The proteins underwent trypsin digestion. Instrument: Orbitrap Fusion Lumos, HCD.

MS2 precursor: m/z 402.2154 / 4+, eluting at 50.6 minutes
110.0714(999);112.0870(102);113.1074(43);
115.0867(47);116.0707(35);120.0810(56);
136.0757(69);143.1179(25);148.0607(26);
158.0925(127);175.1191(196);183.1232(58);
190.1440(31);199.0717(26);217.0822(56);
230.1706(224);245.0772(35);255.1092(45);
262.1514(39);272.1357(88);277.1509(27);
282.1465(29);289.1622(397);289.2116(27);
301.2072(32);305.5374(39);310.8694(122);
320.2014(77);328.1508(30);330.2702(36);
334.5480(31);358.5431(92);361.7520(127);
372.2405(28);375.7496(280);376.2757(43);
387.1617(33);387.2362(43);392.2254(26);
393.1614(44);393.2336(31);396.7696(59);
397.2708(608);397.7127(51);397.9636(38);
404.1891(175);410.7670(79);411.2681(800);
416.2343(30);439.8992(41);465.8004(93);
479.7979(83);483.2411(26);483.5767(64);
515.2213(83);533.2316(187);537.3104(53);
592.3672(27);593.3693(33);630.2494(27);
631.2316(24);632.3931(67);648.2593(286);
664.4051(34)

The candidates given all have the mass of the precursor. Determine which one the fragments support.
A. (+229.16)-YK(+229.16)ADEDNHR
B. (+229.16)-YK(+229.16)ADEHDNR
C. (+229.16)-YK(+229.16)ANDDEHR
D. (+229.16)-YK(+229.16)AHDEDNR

D, (+229.16)-YK(+229.16)AHDEDNR.

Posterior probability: 0.99
Matched peaks:
| m/z | ion |
|---|---|
| 110.0714 | imm(H) |
| 112.0870 | imm(R-17) |
| 136.0757 | imm(Y) |
| 158.0925 | y1-17 |
| 175.1191 | y1 |
| 217.0822 | int DE-28 |
| 230.1706 | intact tag |
| 245.0772 | int DE |
| 272.1357 | y2-17 |
| 289.1622 | y2 |
| 320.2014 | b4(3+) |
| 358.5431 | b5(3+) |
| 375.7496 | b2(2+) |
| 387.1617 | y3-17 |
| 393.1614 | y6(2+) |
| 393.2336 | b1 |
| 397.7127 | p-18(4+) |
| 397.9636 | p-18(4+)+i |
| 404.1891 | y3 |
| 411.2681 | b3(2+) |
| 439.8992 | b7(3+) |
| 479.7979 | b4(2+) |
| 515.2213 | y4-18 |
| 533.2316 | y4 |
| 537.3104 | b5(2+) |
| 630.2494 | y5-18 |
| 631.2316 | y5-17 |
| 648.2593 | y5 |